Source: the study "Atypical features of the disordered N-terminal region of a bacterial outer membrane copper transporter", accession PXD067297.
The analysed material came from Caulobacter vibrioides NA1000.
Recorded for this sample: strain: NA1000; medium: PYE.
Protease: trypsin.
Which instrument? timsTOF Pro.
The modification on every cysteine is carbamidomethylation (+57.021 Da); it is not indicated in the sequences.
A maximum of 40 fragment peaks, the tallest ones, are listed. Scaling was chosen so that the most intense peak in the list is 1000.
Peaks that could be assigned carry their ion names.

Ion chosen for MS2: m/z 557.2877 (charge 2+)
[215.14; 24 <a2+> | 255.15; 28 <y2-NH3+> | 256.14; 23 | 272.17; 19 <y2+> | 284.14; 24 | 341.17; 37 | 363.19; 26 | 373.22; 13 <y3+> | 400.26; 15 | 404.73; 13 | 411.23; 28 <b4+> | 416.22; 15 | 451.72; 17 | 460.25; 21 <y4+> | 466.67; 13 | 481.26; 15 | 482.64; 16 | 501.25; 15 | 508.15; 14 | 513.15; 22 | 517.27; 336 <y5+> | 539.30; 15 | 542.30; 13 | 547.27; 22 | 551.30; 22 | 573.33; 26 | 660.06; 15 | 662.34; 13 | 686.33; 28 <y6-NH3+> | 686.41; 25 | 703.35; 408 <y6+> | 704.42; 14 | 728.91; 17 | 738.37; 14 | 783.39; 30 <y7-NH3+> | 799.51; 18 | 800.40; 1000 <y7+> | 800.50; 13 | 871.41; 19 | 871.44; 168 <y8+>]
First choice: ELAPWGSTPR
Assignment confidence: firm, 99%
Alternative assignments: none found
PTMs: none
Calculated monoisotopic mass: 1112.5615 Da
Error: -0.5 ppm
Explained intensity: 80%
Bonds covered: 7 of 9
Species: Caulobacter vibrioides
Order not shown by the fragments: E1-L2, P9-R10